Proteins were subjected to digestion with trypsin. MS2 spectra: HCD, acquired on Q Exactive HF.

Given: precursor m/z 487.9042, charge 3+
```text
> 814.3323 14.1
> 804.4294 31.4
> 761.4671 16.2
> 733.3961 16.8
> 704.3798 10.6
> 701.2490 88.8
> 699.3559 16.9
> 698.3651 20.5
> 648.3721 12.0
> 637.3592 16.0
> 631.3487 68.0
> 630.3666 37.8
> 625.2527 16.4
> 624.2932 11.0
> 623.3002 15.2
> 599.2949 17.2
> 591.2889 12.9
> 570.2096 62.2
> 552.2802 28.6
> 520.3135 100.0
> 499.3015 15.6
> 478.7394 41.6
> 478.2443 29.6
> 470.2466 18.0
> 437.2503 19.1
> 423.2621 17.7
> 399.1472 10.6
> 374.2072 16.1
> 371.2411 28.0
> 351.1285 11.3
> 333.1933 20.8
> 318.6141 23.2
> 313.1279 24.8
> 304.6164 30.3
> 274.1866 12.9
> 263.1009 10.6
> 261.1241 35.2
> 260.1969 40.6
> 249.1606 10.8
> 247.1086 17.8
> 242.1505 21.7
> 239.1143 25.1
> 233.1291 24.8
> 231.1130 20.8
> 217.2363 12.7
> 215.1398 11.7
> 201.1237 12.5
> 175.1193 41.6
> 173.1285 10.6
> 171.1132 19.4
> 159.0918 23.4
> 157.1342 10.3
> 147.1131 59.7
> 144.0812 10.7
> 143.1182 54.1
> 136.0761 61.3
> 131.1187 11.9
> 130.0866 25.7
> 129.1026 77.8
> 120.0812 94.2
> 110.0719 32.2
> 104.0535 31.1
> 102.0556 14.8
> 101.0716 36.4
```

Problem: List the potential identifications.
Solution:
1. THC(cam)GNMLQPYLK [0.99]

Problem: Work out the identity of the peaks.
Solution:
147.1131 → y1
260.1969 → y2
423.2621 → y3
520.3135 → y4
648.3721 → y5
239.1143 → b2
399.1472 → b3
570.2096 → b5
701.2490 → b6
351.1285 → b6²⁺
814.3323 → b7
129.1026 → y1-H2O
130.0866 → y1-NH3
631.3487 → y5-NH3
374.2072 → internal-PYL
470.2466 → internal-MLQP
101.0716 → imm. Q
104.0535 → imm. M
110.0719 → imm. H
136.0761 → imm. Y

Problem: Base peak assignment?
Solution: The annotation at m/z 520.3135 is y4, which stands for the last 4 residues (PYLK), charge 1+.

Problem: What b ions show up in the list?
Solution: b2, b3, b5, b6 and b7.